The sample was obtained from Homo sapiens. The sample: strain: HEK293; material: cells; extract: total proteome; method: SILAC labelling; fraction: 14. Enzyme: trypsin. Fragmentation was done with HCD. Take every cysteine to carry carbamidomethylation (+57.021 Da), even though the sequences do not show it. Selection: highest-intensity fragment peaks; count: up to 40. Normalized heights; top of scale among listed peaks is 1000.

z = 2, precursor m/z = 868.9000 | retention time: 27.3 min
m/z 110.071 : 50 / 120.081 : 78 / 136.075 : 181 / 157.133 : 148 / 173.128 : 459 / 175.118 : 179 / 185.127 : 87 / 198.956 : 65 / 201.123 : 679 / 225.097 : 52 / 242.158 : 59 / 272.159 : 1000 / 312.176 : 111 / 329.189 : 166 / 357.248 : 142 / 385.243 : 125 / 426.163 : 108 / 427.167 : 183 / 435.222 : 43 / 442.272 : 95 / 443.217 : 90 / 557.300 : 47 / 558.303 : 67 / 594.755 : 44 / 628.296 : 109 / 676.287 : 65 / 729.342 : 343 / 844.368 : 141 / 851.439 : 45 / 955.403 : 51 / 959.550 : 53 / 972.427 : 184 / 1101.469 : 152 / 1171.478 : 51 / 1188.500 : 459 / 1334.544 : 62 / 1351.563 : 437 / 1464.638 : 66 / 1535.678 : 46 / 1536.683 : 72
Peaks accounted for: imm. H (110.07), imm. Y (136.08), int. AI-CO (157.13), a2 (173.13), y1 (175.12), int. AI (185.13), b2 (201.12), b3 (272.16), y2 (312.18), a4 (357.25), b4 (385.24), int. AIYS (435.22), y3 (443.22), y10^2 (594.76), y5 (628.30), y11^2 (676.29), y6 (729.34), y7 (844.37), y8-NH3 (955.40), y8 (972.43), y9 (1101.47), y10-NH3 (1171.48), y10 (1188.50), y11-NH3 (1334.54), y11 (1351.56), y12 (1464.64), y13 (1535.68), y13+i (1536.68)
Peptide: TVAIYSEQDTGQMHR with an M+1 precursor
Assignment confidence: highly likely
PTMs: none
Elemental formula: C72H114N22O26S
Matched intensity: 85%
Backbone bonds with an ion: 12 of 14
Protein: Pyruvate carboxylase, mitochondrial (PC, P11498)
Species: Homo sapiens
Residues the ladder does not order: T1-V2, G11-Q12